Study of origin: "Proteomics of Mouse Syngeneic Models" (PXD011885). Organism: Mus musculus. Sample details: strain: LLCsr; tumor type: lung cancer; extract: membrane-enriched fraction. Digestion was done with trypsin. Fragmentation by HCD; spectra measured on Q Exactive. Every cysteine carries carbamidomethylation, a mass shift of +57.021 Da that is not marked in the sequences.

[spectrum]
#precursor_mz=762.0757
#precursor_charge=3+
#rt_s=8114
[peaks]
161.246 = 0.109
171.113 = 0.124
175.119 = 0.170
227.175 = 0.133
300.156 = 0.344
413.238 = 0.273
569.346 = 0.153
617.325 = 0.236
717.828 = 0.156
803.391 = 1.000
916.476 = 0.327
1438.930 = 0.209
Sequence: AVEILADIIQNSTLGEAEIER 90%
Modified residues: none
Formula: C98H166N26O36
Calculated mass: 2283.1958 Da
Share of listed intensity explained: 81%
Cleavages seen: 7 of 20
Precursor neutral mass: 2283.205 Da
Order not shown by the fragments: A1-V2, L5-T13, G15-E16, A17-E20
Explained peaks:
b(2) 171.11
y(1) 175.12
internal-IL 227.18
b(3) 300.16
b(4) 413.24
y(5) 617.33
y(7) 803.39
y(8) 916.48